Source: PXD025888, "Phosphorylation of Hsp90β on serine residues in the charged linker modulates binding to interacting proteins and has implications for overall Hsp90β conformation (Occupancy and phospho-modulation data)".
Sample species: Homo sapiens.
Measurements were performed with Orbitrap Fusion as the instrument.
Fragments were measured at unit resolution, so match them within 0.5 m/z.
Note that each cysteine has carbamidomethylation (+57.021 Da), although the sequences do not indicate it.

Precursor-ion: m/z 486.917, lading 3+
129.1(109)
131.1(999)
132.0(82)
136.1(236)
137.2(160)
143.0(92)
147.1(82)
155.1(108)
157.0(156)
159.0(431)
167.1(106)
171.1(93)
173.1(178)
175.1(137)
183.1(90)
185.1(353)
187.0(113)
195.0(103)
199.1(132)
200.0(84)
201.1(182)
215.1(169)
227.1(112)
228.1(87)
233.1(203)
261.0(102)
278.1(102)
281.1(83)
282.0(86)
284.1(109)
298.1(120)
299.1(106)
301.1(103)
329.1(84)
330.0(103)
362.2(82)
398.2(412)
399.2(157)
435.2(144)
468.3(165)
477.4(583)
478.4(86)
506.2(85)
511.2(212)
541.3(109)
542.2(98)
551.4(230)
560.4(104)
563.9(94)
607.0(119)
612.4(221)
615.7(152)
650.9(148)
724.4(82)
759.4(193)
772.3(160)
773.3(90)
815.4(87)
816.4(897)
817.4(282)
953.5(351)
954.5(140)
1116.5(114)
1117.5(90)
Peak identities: a2 131.1 | y7 816.4 | y8++ 477.4 | b2 159.0 | y3 398.2 | y1 185.1 | y8 953.5 | y7 isotope 817.4 | immonium Y 136.1 | y5 612.4 | y4 511.2 | y6 759.4 | y3 isotope 399.2 | y11++ 650.9 | y8 isotope 954.5 | y9 1116.5 | y1-H2O 167.1 | y2 299.1 | y9 isotope 1117.5 | b5 506.2 | y2-H2O 281.1
Proposed sequence: SASPYHGFTIVNR[Label:13C(6)15N(4)]
ID confidence: very high
Molecular formula: C59[13C]6H97N15[15N]4O19 | Monoisotopic mass: 1457.7291 Da | Matched intensity: 55% | Backbone bonds with an ion: 10 of 12 | Measured neutral mass: 1457.729 Da